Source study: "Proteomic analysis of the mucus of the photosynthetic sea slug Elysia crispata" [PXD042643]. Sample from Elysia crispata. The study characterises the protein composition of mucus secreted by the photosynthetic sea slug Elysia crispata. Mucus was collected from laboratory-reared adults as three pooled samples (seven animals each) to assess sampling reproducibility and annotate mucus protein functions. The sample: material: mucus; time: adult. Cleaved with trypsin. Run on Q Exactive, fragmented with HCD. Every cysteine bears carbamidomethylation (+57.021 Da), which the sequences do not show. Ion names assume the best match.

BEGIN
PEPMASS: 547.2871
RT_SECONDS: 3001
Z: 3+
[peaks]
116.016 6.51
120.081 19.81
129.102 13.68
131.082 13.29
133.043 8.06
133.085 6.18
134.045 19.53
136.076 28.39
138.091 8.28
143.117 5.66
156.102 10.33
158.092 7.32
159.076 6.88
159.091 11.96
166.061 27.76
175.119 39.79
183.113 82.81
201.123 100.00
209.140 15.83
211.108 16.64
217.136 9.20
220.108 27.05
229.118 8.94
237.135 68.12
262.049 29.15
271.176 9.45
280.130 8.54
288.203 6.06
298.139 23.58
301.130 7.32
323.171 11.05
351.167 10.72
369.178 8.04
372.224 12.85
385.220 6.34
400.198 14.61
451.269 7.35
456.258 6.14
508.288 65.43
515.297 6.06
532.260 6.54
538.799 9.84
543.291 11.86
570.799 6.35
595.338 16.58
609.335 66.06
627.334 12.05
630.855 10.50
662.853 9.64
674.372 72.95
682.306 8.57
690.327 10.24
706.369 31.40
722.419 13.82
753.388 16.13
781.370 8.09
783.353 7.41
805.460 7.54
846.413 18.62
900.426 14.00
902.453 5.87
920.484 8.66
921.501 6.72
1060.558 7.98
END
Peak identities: {"175.119": "y1 +R", "288.203": "y2 +L", "451.269": "y3 +Y", "508.288": "y4 +G", "609.335": "y5 +T", "722.419": "y6 +L", "570.799": "y9 2+ +RDM[Oxidation]", "627.334": "y10 2+ +L", "662.853": "y11 2+ +A", "706.369": "y12 2+ +S", "229.118": "b2 +EV", "158.092": "y1-NH3", "271.176": "y2-NH3", "805.460": "y7-CH4SO", "920.484": "y8-CH4SO", "538.799": "y9-CH4SO 2+", "595.338": "y10-CH4SO 2+", "630.855": "y11-CH4SO 2+", "674.372": "y12-CH4SO 2+", "211.108": "b2-H2O", "298.139": "b3-H2O", "369.178": "b4-H2O", "753.388": "b7-H2O", "900.426": "b8-H2O", "201.123": "a2", "131.082": "int SA-CO", "159.076": "int SA", "385.220": "int LRD", "456.258": "int ALRD", "136.076": "Imm-Y"}
Possible peptides:
* EVSALRDM[Oxidation]LTGYLR, very high
Mods: oxidation on M8; Chemical formula: C70H118N20O23S; Calculated monoisotopic mass: 1638.8399 Da; Error: -0.3 ppm; Explained intensity: 55%; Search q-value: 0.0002; Measured neutral mass: 1638.839 Da; Order taken from the database: E1-V2, R6-M8